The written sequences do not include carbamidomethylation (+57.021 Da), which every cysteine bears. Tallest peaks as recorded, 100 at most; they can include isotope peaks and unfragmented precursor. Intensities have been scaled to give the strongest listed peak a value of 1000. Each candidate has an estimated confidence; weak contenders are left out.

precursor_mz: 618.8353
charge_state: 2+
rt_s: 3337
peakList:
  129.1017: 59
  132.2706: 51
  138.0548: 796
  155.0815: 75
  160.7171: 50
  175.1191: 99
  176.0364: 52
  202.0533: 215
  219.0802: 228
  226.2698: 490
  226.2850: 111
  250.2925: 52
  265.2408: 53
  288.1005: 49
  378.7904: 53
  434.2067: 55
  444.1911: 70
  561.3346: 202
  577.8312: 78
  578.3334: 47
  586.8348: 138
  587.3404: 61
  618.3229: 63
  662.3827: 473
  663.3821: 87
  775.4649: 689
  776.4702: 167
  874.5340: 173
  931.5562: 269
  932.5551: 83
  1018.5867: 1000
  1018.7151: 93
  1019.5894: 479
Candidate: AM(+15.99)SGVLTSSIVR 99%
PTMs: oxidation on M2
Elemental formula: C51H93N15O18S
Monoisotopic mass: 1235.6544 Da
Error: +1.4 ppm
Intensity explained: 65%
Cleavages seen: 7 of 11
From protein: DNA-directed RNA polymerase subunit beta'' (rpoC2, Q7PCJ6)
Protein positions: 692-703
Identified fragments:
| m/z | ion |
|---|---|
| 155.08 | b2-CH4SO |
| 175.12 | y1 |
| 219.08 | b2 |
| 288.10 | b3-H2O |
| 444.19 | b5-H2O |
| 561.33 | y5 |
| 586.83 | p-CH4SO++ |
| 587.34 | p-CH4SO++ iso1 |
| 662.38 | y6 |
| 663.38 | y6 iso1 |
| 775.46 | y7 |
| 776.47 | y7 iso1 |
| 874.53 | y8 |
| 931.56 | y9 |
| 932.56 | y9 iso1 |
| 1018.59 | y10 |
| 1019.59 | y10 iso1 |

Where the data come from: Species listed for the study: Synechocystis sp. PCC 6803 and Chlamydomonas reinhardtii. Conditions of this sample: extract: co-immunoprecipitation eluate, in-gel trypsin digest. Digested with trypsin. Spectra were acquired by HCD fragmentation.